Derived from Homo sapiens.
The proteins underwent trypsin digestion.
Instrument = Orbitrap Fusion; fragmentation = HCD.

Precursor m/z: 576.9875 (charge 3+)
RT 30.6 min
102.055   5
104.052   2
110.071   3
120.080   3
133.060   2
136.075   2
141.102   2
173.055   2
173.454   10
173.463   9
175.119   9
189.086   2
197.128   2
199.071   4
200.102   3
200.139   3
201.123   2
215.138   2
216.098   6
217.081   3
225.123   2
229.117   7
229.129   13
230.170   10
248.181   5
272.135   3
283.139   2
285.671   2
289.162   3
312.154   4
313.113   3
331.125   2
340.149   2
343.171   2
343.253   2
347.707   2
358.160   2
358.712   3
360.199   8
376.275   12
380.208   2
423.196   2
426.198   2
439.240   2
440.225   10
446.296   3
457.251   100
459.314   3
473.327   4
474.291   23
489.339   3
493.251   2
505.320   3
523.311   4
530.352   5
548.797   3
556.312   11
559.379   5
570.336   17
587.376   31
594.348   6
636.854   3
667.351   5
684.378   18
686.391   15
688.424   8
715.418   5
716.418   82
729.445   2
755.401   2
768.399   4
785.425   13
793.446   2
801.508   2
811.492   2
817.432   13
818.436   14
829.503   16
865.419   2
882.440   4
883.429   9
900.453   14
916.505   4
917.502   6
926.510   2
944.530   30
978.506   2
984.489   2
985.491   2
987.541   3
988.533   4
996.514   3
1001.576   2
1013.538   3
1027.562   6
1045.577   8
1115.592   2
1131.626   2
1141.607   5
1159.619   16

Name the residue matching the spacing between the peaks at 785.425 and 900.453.
The observed gap, 115.028, agrees with the residue mass of aspartate (D), 115.027.

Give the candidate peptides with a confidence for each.
[TMT6plex]-PFLELDTNLPANR [near certain, 99%]

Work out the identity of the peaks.
457.251 y4, 716.418 b4, 587.376 b3, 944.530 b6, 474.291 b2, 684.378 y6, 570.336 y5, 829.503 b5, 1159.619 b8, 900.453 y8, 785.425 y7, 229.129 y4(2+), 440.225 y4-NH3, 230.170 cleaved tag, 883.429 y8-NH3, 175.119 y1, 688.424 a4, 360.199 y3, 1045.577 b7, 229.117 internal LD, 216.098 internal TN, 1027.562 b7-H2O, 1141.607 b8-H2O, 102.055 Imm-E, 667.351 y6-NH3, 559.379 a3, 768.399 y7-NH3, 882.440 y8-H2O, 199.071 internal DT-H2O, 217.081 internal DT, 272.135 y2-NH3, 120.080 Imm-F, 446.296 a2, 996.514 y9-NH3, 313.113 internal DTN-H2O, 1013.538 y9, 289.162 y2, 926.510 b6-H2O, 201.123 internal LD-CO, 283.139 internal PAN, 811.492 b5-H2O, 331.125 internal DTN, 189.086 internal DT-CO, 285.671 y5(2+), 801.508 a5, 1131.626 a8, 439.240 y4-H2O, 340.149 internal ELD-H2O, 358.160 internal ELD, 343.171 y3-NH3

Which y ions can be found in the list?
y1, y2, y3, y4, y5, y6, y7, y8 and y9.

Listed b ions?
b2, b3, b4, b5, b6, b7 and b8.